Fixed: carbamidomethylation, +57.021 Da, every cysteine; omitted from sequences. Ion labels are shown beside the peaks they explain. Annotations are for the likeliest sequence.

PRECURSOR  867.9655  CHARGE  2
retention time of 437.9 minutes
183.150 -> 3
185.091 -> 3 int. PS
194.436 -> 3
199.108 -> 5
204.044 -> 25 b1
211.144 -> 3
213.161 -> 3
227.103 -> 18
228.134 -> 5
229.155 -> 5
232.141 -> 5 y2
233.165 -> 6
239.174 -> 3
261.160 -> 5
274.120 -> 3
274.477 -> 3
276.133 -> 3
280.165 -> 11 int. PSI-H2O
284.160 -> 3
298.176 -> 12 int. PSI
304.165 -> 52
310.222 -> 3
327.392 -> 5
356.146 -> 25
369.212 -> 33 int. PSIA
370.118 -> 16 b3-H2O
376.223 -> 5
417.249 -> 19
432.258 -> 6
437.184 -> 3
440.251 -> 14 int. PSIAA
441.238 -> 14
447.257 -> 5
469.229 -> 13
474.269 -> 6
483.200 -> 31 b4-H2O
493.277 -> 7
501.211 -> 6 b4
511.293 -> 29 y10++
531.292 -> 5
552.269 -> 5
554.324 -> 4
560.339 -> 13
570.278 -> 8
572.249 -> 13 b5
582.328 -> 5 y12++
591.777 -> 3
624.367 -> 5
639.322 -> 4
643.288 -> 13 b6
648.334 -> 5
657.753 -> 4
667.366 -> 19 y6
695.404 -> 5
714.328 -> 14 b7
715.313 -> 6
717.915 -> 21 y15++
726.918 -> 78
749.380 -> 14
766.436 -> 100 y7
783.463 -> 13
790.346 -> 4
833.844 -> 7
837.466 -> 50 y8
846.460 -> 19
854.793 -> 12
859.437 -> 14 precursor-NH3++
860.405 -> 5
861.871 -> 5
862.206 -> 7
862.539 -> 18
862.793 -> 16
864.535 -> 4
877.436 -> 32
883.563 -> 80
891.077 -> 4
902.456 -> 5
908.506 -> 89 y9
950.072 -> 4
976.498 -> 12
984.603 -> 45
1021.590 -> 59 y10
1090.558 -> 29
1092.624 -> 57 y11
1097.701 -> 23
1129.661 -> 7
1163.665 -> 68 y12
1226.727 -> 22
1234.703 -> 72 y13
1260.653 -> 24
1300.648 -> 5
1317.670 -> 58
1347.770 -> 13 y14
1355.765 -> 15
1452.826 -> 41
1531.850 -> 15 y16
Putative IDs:
* [+43.0058]-CPSIAAAIAAVNALHGR (confidence 99%)
PTMs: carbamylation on the N-terminus | Calculated mass: 1733.8995 Da | Mass error: +9.7 ppm | Explained intensity: 47% | Protein match: RNA-binding protein 39 (RBM39, Q14498) | Neutral mass: 1733.916 Da | Stretches of unproven order: N12-H15, G16-R17

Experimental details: This sample is of Homo sapiens origin. Conditions of this sample: material: cell lysate tryptic digest; method: 1D RP UHPLC-MS/MS, 600 min gradient. The enzyme used for digestion was trypsin. Fragmented using HCD.